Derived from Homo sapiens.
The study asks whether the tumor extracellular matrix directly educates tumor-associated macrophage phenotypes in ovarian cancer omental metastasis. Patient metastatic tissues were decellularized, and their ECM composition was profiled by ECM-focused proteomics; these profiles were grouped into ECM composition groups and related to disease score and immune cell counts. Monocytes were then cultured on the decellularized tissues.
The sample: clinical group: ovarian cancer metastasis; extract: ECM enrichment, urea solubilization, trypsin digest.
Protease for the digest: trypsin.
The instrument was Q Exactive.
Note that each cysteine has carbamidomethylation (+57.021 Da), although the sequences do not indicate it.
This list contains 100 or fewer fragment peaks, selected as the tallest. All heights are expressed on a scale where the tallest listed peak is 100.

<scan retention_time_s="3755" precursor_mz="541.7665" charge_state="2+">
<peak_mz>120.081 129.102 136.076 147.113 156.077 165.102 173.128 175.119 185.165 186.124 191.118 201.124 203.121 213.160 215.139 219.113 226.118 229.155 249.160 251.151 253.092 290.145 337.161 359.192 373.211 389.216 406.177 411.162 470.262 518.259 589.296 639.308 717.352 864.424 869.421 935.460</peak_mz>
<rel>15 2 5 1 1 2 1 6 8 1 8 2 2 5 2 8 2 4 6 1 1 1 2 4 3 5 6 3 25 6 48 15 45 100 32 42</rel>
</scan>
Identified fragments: 175.119 y1 +R, 290.145 y2 +N[+0.9840], 389.216 y3 +V, 518.259 y4 +E, 589.296 y5 +A, 717.352 y6 +Q, 864.424 y7 +F, 935.460 y8 +A, 219.113 b2 +FA, 191.118 a2, 120.081 imm. F
Best hit: FAFQAEVN[+0.9840]R
ID confidence: 0.99
Modified residues: deamidation on N8
Monoisotopic mass: 1081.5193 Da
Error: -0.7 ppm
Bonds covered: 8 of 8
Source protein: Endoplasmin (HSP90B1, P14625)
Position in protein: 76-84
Neutral mass: 1081.518 Da
Order not fixed by the main ion series: none